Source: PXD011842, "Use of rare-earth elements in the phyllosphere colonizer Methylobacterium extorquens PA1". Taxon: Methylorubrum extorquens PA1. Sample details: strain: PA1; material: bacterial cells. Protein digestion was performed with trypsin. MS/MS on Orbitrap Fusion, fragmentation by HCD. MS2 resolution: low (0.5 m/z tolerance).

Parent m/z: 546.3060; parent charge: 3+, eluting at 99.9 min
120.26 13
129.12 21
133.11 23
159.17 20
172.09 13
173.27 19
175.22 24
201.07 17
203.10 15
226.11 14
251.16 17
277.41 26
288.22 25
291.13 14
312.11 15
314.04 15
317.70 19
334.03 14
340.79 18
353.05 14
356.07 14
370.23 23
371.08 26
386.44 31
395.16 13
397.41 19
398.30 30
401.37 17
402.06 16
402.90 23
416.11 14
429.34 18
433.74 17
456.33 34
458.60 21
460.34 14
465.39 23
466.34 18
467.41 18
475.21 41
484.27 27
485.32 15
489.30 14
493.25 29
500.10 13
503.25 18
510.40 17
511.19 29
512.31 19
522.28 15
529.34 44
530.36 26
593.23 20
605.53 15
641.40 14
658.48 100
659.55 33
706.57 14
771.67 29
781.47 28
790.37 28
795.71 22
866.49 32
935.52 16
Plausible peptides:
- [+43.0058]-KPQSPVDALEQLLR - 80%
Precursor neutral mass: 1635.896 Da
Interpreted peaks: 172.09 b1+; 175.22 y1+; 251.16 b2-H2O+; 288.22 y2+; 340.79 b6++; 386.44 y6++; 397.41 b3+; 398.30 b7++; 401.37 y3+; 433.74 b8++; 456.33 a4+; 484.27 b4+; 529.34 y4+; 641.40 y5-NH3+; 658.48 y5+; 659.55 y5+ iso1; 771.67 y6+; 866.49 b8+